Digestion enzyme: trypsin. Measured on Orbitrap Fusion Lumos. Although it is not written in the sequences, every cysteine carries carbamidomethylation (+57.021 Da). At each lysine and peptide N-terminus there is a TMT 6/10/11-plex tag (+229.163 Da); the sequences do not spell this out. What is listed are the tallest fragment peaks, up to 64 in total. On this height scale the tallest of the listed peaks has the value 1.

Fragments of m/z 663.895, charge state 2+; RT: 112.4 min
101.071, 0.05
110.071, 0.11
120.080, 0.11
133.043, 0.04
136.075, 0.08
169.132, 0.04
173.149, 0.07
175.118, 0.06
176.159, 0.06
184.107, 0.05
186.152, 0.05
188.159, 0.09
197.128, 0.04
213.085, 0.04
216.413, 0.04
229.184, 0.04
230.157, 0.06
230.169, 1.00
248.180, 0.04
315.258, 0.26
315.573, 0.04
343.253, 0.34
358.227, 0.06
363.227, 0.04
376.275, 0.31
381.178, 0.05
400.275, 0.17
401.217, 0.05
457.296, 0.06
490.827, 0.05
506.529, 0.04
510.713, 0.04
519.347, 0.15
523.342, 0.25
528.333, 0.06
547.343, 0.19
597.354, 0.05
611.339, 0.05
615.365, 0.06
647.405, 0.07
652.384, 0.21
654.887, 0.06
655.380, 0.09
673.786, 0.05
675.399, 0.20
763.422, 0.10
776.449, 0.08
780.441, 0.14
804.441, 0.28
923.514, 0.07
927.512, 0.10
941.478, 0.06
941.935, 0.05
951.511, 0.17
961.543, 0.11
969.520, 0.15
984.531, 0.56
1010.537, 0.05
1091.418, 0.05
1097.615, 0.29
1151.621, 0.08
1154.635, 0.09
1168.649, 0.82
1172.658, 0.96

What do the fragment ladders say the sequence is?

Precursor: m/z 663.895; charge: 2+; neutral mass: 1325.775 Da.

y ions in order from the C-terminus, measured from water plus a proton (19.018):
y1 376.275: +357.257 = K(+229.16)
y2 523.342: +147.067 = F
y3 652.384: +129.042 = E
y4 780.441: +128.057 = Q
y5 927.512: +147.071 = F
y6 984.531: +57.019 = G
MH+ - last y ion: 342.25 = L/I with the terminal +229.16

b series, N-terminal residue first, counted from a proton (1.007):
b1 343.253: +342.246 = L/I with the terminal +229.16
b2 400.275: +57.022 = G
b3 547.343: +147.068 = F
b4 675.399: +128.056 = Q
b5 804.441: +129.042 = E
b6 951.511: +147.070 = F
Delta (MH+ - H2O - last b): 357.26 = K(+229.16)

Matched peptide: LGFQEFK. Calculated mass: 1325.775 Da. These steps cannot tell L from I.

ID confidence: confident, 99%
Ions assigned:
mz,ion
376.275,y1
523.342,y2
652.384,y3
780.441,y4
927.512,y5
984.531,y6
343.253,b1
400.275,b2
547.343,b3
675.399,b4
804.441,b5
951.511,b6
763.422,y4-NH3
315.258,a1
519.347,a3
647.405,a4
776.449,a5
923.514,a6
654.887,precursor-H2O++
655.380,precursor-NH3++
101.071,imm Q
120.080,imm F
230.169,whole tag